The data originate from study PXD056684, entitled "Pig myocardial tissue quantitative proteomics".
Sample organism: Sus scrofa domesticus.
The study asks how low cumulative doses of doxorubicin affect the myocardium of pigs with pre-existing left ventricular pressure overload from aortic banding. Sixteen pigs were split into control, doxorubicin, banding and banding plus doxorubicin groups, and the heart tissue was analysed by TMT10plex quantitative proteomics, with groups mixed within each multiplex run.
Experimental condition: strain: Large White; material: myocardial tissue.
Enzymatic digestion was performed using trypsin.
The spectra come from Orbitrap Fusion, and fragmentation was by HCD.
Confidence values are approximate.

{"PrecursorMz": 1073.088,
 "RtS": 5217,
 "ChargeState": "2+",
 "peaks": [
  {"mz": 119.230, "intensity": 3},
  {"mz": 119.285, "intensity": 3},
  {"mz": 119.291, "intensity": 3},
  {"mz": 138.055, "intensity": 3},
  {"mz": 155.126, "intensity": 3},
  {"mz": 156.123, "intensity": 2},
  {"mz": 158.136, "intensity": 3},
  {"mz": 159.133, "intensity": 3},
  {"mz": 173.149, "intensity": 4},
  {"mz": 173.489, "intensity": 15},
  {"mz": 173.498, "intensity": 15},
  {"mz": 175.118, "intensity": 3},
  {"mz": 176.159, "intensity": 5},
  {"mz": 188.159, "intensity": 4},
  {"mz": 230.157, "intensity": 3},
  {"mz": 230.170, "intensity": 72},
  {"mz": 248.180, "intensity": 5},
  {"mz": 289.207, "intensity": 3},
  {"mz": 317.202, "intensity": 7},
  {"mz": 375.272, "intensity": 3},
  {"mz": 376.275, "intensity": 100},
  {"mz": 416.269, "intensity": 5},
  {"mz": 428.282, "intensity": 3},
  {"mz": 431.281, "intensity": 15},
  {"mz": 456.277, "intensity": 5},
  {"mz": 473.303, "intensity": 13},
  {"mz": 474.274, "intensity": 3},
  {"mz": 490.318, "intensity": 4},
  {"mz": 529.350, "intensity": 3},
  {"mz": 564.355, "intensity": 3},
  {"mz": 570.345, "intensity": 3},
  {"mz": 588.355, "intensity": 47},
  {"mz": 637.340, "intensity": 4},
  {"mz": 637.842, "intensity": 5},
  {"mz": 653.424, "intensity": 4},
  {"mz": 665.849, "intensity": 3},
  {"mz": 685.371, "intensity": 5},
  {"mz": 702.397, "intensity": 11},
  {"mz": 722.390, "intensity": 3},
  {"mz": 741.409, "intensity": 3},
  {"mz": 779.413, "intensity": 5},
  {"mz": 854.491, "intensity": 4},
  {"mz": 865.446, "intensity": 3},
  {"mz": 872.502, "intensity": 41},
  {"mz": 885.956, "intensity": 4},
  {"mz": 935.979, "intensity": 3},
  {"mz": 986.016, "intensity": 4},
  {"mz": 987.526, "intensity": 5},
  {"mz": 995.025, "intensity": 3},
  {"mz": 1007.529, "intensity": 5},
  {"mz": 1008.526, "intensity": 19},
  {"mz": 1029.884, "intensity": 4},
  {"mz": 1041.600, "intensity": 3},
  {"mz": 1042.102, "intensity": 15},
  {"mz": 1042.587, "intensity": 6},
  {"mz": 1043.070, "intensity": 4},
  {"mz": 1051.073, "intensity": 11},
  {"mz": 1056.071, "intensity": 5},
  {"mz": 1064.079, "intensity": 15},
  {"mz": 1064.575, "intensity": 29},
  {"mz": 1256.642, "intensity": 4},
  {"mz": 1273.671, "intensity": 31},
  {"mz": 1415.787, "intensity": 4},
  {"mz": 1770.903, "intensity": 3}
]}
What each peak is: whole tag 230.170, a1+ 289.207, b1+ 317.202, y1+ 376.275, b2-NH3+ 456.277, b2+ 473.303, y2-NH3+ 474.274, y3-H2O+ 570.345, y3+ 588.355, b9++ 637.340, b9++ isotope 637.842, b10++ 665.849, y4-NH3+ 685.371, y4+ 702.397, b11++ 722.390, b5-NH3+ 741.409, b12++ 779.413, b6-NH3+ 854.491, y6+ 872.502, y7+ 987.526, parent-H2O++ 1064.079, parent-NH3++ 1064.575, b9-NH3+ 1256.642, b9+ 1273.671
Top hit: (+229.16)-SRPTSITWDGLNPDK(+229.16), probability 99%
Modified residues: a TMT 6/10/11-plex tag on the N-terminus and a TMT 6/10/11-plex tag on K15
Share of listed intensity explained: 67%
Bond coverage: 8 of 14
Protein's organism: Sus scrofa
Stretches of unproven order: P3-W8, P13-D14